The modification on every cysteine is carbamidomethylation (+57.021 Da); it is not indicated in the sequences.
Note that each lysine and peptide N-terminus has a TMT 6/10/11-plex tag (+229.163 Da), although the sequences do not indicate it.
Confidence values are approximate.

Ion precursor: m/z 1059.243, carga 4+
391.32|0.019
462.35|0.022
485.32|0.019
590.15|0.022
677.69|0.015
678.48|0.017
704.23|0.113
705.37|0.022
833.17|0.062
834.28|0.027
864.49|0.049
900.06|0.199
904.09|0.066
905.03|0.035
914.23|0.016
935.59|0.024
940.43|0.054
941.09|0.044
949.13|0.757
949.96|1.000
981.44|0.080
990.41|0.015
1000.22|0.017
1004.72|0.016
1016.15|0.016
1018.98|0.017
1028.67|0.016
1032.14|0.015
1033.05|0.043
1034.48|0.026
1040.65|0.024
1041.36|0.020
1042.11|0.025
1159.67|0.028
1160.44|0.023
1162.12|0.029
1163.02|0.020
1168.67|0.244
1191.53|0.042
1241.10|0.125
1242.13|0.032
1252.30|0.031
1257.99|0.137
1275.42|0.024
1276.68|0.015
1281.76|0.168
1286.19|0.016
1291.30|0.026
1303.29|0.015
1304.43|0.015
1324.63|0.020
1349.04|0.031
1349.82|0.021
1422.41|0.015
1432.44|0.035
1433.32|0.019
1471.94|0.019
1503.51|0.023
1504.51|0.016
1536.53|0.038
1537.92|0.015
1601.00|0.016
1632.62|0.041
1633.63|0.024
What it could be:
1) AKQEPEVNGGSGDAVPSGNEVSENMEEEAENQAESR via the M+1 peak, 0.70
2) AKQEPEVN[Deamidated]GGSGDAVPSGNEVSENMEEEAENQAESR, 0.05
3) AKQEPEVNGGSGDAVPSGNEVSEN[Deamidated]MEEEAENQAESR, 0.05
4) another sequence or form, 0.20
From protein: Nuclear autoantigenic sperm protein (NASP, P49321); Taxon: Homo sapiens
Peak assignments for the leading candidate: y5 = 590.15, y6 = 704.23, y8 = 904.09, y11 = 1291.30, y13 = 1536.53, y21²⁺ = 1168.67, b13²⁺ = 864.49, b14²⁺ = 900.06, b15²⁺ = 949.96, b20²⁺ = 1191.53, b21²⁺ = 1241.10, b23²⁺ = 1349.04, b22-H2O²⁺ = 1275.42, y6 M+1 = 705.37, y8 M+1 = 905.03

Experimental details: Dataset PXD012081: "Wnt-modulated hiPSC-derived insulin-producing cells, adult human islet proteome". The sample material stems from Homo sapiens. Recorded for this sample: run type: fraction series; material: hiPSC-derived pancreatic endocrine cells and adult pancreatic islets (mixed in TMT pool); extract: basic pH reversed-phase peptide fraction. The enzyme used for digestion was trypsin. Recorded with CID fragmentation (instrument: Orbitrap Fusion). MS2 resolution: low (0.5 m/z tolerance).